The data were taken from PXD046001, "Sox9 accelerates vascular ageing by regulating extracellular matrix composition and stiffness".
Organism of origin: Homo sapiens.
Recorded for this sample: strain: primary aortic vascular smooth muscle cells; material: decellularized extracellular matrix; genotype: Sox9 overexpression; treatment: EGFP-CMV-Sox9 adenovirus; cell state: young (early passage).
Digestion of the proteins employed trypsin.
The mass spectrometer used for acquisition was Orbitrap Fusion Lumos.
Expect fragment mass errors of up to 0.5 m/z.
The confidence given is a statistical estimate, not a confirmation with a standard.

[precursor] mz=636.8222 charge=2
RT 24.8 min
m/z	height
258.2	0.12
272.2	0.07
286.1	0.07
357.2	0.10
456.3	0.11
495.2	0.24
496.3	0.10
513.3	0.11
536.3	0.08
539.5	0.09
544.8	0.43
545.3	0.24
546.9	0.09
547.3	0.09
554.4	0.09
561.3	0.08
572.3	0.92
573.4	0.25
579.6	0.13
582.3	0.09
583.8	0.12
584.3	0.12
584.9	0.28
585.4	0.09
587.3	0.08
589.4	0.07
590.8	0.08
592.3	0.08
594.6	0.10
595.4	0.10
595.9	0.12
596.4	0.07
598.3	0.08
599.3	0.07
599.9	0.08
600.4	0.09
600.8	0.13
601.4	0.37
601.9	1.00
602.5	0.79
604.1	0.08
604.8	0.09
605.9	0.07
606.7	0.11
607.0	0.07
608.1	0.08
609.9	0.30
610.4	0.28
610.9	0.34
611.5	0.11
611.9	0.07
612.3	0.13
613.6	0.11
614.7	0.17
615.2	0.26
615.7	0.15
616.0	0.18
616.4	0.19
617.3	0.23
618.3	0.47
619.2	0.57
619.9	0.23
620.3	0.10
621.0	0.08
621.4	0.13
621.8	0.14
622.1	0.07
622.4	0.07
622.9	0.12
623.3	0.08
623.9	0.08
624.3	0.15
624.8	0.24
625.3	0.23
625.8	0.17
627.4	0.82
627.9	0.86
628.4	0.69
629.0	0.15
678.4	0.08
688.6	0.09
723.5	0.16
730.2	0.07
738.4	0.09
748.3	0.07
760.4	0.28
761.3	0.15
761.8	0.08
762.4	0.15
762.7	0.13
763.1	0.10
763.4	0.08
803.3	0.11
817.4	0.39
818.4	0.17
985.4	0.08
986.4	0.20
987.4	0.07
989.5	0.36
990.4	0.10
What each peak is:
b4	456.3
b5-H2O or y8^2	495.2
b5	513.3
y9^2	544.8
b6-H2O	592.3
y10^2	601.4
b6	610.4
prec-H2O^2	627.9
y6	760.4
y6 13C	761.3
y7	817.4
y7 13C	818.4
y8	989.5
y8 13C	990.4
Likeliest peptide: ALVD(+57.02)GPC(+57.02)TQVR
Chance of being right: 0.90
Chemical formula: C52H89N17O18S
Calculated mass: 1271.6292 Da
Precursor mass error: +0.5 ppm
Backbone bonds with an ion: 6 of 10
Source protein: Large ribosomal subunit protein eL14 (RPL14, P50914)
Position in protein: 36-46
Measured neutral mass: 1271.630 Da
Residues whose order the peaks leave open: C7-R11